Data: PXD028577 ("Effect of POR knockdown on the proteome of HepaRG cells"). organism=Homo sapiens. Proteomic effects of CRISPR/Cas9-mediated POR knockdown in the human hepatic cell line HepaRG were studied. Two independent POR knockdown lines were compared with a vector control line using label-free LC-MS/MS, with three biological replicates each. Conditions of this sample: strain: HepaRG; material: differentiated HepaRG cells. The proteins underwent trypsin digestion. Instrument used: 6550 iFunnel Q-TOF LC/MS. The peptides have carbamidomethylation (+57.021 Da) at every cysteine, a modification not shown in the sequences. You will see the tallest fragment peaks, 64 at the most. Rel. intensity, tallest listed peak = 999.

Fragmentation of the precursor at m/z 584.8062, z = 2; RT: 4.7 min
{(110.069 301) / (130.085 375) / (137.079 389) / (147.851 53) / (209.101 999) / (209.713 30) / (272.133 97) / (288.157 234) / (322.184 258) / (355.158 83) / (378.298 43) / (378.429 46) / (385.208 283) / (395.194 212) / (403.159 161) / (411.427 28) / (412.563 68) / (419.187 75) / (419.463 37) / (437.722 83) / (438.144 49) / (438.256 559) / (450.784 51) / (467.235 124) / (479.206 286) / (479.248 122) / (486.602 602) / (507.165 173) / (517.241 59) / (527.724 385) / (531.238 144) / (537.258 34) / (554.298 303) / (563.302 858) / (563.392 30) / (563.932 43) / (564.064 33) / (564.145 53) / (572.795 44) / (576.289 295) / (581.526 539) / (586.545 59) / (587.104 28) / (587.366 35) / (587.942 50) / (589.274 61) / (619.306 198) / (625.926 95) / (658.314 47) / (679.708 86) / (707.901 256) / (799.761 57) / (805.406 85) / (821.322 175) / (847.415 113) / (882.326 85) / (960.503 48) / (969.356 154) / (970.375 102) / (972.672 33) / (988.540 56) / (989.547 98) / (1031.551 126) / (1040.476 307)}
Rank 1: HALK(+43.01)GAGTNEK
ID confidence: outside chance, 15%
Competing matches: HALKGAGTNEK(+43.01) (outside chance, 15%); anything else (favoured, 70%)
The fragments leave the site open.
Precursor neutral mass: 1167.598 Da
Interpreted peaks, assuming the first:
{(110.069 301) [imm. H] / (130.085 375) [y1-NH3] / (137.079 389) [unassigned] / (147.851 53) [unassigned] / (209.101 999) [b2] / (209.713 30) [unassigned] / (272.133 97) [unassigned] / (288.157 234) [unassigned] / (322.184 258) [b3] / (355.158 83) [unassigned] / (378.298 43) [unassigned] / (378.429 46) [unassigned] / (385.208 283) [unassigned] / (395.194 212) [unassigned] / (403.159 161) [unassigned] / (411.427 28) [unassigned] / (412.563 68) [unassigned] / (419.187 75) [unassigned] / (419.463 37) [unassigned] / (437.722 83) [unassigned] / (438.144 49) [unassigned] / (438.256 559) [unassigned] / (450.784 51) [unassigned] / (467.235 124) [unassigned] / (479.206 286) [unassigned] / (479.248 122) [unassigned] / (486.602 602) [unassigned] / (507.165 173) [unassigned] / (517.241 59) [unassigned] / (527.724 385) [unassigned] / (531.238 144) [y5-NH3] / (537.258 34) [unassigned] / (554.298 303) [unassigned] / (563.302 858) [unassigned] / (563.392 30) [unassigned] / (563.932 43) [unassigned] / (564.064 33) [unassigned] / (564.145 53) [unassigned] / (572.795 44) [unassigned] / (576.289 295) [precursor-NH3(2+)] / (581.526 539) [unassigned] / (586.545 59) [unassigned] / (587.104 28) [unassigned] / (587.366 35) [unassigned] / (587.942 50) [unassigned] / (589.274 61) [unassigned] / (619.306 198) [y6] / (625.926 95) [unassigned] / (658.314 47) [y7-H2O] / (679.708 86) [unassigned] / (707.901 256) [unassigned] / (799.761 57) [unassigned] / (805.406 85) [unassigned] / (821.322 175) [unassigned] / (847.415 113) [y8] / (882.326 85) [unassigned] / (960.503 48) [y9] / (969.356 154) [unassigned] / (970.375 102) [unassigned] / (972.672 33) [unassigned] / (988.540 56) [unassigned] / (989.547 98) [unassigned] / (1031.551 126) [y10] / (1040.476 307) [unassigned]}